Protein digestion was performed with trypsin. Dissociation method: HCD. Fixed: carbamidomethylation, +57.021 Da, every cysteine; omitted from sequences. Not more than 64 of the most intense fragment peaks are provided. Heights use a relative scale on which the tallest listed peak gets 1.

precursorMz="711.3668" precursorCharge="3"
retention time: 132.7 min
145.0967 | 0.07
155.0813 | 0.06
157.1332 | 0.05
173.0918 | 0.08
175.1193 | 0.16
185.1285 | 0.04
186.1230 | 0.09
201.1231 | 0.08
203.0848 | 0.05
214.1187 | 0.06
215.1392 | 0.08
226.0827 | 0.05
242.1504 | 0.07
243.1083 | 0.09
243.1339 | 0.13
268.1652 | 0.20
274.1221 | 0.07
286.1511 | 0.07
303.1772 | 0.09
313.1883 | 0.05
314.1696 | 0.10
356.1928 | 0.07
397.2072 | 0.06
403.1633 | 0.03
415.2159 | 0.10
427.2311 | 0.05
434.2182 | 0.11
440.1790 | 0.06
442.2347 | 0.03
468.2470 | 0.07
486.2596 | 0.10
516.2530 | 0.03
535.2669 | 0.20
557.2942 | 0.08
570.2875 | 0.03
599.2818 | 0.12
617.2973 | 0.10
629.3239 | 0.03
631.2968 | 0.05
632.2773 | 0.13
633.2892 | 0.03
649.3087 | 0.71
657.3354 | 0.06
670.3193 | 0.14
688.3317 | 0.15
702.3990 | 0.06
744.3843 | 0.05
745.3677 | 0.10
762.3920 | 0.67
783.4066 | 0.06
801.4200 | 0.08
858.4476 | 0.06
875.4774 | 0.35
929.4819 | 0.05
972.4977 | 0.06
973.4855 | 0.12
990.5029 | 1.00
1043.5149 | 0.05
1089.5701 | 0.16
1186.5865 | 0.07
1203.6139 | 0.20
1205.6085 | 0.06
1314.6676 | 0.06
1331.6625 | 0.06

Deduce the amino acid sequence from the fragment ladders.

The neutral mass calculated from the precursor m/z 711.3668 and charge 3+ is 2131.079 Da.

Start at 19.018 (water plus a proton) and follow the y series from the C-terminus:
y1 175.1193: +156.1015 = R
y2 303.1772: +128.0579 = Q
y3 434.2182: +131.0410 = M
y4 535.2669: +101.0487 = T
y5 649.3087: +114.0418 = N
y6 762.3920: +113.0833 = L/I
y7 875.4774: +113.0854 = L/I
y8 990.5029: +115.0255 = D
y9 1089.5701: +99.0672 = V
y10 1203.6139: +114.0438 = N
y11 1331.6625: +128.0486 = Q
Intact peptide (MH+) less the final y ion: 800.42 = a stretch that the mass alone does not identify

b series, N-terminal residue first, counted from a proton (1.007):
b2 173.0918: +172.0845 = a mass that would fit A + T
b4 415.2159: +242.1241 = a mass that would fit E + L/I, or K + N
b5 486.2596: +71.0437 = A
b6 617.2973: +131.0377 = M
b7 688.3317: +71.0344 = A
b8 801.4200: +113.0883 = L/I
b9 929.4819: +128.0619 = Q
b10 1043.5149: +114.0330 = N

Combined: (172.0845 Da)(242.1241 Da)AMALQNVDLLNTMQR. These steps give only the mass of each gap. L stands for leucine or isoleucine, which have the same mass.

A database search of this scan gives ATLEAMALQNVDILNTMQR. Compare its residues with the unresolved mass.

The gap of 172.0845 is AT, calculated 172.085.
The gap of 242.1241 is LE, calculated 242.127.
Calculated mass 2131.077 Da; observed 2131.079 Da.

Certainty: 99%
Ion assignments: y8 = 990.5029 | y5 = 649.3087 | y6 = 762.3920 | y7 = 875.4774 | y10 = 1203.6139 | y4 = 535.2669 | b3-H2O = 268.1652 | y1 = 175.1193 | y9 = 1089.5701 | b7 = 688.3317 | b7-H2O = 670.3193 | int(LE) = 243.1339 | y5-NH3 = 632.2773 | b6-H2O = 599.2818 | y8-NH3 = 973.4855 | y3 = 434.2182 | int(LEA) = 314.1696 | b4 = 415.2159 | y6-NH3 = 745.3677 | b6 = 617.2973 | b5 = 486.2596 | int(QN) = 243.1083 | y2 = 303.1772 | int(NV-CO) = 186.1230 | b2 = 173.0918 | b8 = 801.4200 | int(TL) = 215.1392 | y2-NH3 = 286.1511 | int(AMA) = 274.1221 | int(LQ) = 242.1504 | int(LQN) = 356.1928 | y10-NH3 = 1186.5865 | a2 = 145.0967 | b5-H2O = 468.2470 | int(NV) = 214.1187 | y7-NH3 = 858.4476 | b2-H2O = 155.0813 | y11-H2O++ = 657.3354 | y11 = 1331.6625 | b8-H2O = 783.4066 | y8-H2O = 972.4977 | b4-H2O = 397.2072 | y5-H2O = 631.2968 | y6-H2O = 744.3843 | int(AM) = 203.0848 | b10 = 1043.5149 | int(ALQ) = 313.1883 | int(AL-CO) = 157.1332 | int(ALQN) = 427.2311 | b9 = 929.4819 | int(AL) = 185.1285 | int(EAMA) = 403.1633